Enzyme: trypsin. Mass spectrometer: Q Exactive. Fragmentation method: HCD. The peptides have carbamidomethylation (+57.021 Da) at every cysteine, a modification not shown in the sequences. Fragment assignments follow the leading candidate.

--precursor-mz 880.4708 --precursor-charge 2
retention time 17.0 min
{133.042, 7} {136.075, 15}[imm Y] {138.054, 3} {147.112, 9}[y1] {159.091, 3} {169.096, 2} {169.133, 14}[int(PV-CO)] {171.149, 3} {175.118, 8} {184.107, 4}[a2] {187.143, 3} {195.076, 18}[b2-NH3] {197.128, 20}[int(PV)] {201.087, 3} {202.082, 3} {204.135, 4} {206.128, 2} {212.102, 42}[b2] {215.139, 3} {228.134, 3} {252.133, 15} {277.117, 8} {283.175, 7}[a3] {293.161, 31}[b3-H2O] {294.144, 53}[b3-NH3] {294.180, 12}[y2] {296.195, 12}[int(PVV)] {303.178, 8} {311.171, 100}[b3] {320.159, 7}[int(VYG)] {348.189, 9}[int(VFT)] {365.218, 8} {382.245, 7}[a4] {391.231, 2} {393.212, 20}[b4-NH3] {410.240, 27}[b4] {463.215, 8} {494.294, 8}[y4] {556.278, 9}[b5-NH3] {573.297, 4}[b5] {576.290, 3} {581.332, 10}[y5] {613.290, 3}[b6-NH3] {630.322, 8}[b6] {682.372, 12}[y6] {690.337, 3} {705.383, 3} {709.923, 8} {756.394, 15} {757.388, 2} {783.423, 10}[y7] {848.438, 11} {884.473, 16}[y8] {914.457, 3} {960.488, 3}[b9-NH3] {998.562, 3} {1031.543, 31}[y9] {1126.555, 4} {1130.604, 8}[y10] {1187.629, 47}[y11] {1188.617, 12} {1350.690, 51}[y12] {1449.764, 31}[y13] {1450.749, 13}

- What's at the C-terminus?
  Lysine, K.

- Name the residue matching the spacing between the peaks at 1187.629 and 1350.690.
  Peak-to-peak difference 163.061; matches tyrosine (Y), residue mass 163.063.

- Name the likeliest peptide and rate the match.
  * NPVVYGVFTTTSSIFK	0.90

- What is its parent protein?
  Semaphorin-3D (SEMA3D, O95025), residues 338 to 353.